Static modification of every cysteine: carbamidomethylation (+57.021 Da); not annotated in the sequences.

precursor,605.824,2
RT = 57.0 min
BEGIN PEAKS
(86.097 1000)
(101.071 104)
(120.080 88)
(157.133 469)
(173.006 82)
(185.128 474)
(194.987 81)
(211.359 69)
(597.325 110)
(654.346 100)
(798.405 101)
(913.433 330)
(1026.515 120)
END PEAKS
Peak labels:
597.325	y5
654.346	y6 +G
798.405	y8 +GS
913.433	y9 +D
1026.515	y10 +I
185.128	b2 +AL
157.133	a2
86.097	imm. L/I
101.071	imm. Q
Call: ALIDGSGPPQQK
Match confidence: 0.90
Could also be: n/a
Calculated monoisotopic mass: 1209.6354 Da
Explained intensity: 90%
Bonds covered: 5 of 11
Protein match: Mitochondrial carrier protein (THAPSDRAFT_38890, B8CGK8)
Order not fixed by the main ion series: A1-L2, G5-S6, P8-K12

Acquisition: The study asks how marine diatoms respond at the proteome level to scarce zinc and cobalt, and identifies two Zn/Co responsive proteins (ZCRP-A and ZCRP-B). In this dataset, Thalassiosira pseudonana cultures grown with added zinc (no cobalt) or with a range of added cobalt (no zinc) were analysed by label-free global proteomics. Sample details: organism: Thalassiosira pseudonana; strain: CCMP1335; material: whole cells; treatment: zinc added (no cobalt); time: log phase; medium: EDTA-buffered trace metal seawater medium. Proteins were subjected to digestion with trypsin. Analysis was carried out on Q Exactive.